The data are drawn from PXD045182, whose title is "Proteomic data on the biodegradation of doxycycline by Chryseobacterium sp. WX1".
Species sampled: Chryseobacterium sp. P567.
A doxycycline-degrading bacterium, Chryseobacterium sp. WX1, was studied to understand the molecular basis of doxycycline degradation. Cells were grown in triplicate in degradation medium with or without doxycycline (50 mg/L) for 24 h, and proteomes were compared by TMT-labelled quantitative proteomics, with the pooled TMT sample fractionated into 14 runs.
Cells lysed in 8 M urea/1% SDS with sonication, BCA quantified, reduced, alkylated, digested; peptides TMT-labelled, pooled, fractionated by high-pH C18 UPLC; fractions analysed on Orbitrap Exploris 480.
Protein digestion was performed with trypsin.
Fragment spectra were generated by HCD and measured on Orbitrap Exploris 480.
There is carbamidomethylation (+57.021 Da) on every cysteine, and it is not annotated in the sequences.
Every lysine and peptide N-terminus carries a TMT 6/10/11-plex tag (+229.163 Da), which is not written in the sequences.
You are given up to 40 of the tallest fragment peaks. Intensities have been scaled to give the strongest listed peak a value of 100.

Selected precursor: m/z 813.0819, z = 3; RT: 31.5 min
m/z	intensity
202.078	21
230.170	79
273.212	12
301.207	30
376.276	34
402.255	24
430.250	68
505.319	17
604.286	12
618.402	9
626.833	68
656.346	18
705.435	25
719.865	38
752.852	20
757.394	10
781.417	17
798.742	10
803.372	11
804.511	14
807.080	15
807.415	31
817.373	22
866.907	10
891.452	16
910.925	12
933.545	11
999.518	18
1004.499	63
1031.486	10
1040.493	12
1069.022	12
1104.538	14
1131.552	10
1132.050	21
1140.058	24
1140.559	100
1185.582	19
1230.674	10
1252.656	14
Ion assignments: -
Candidate peptides: not identified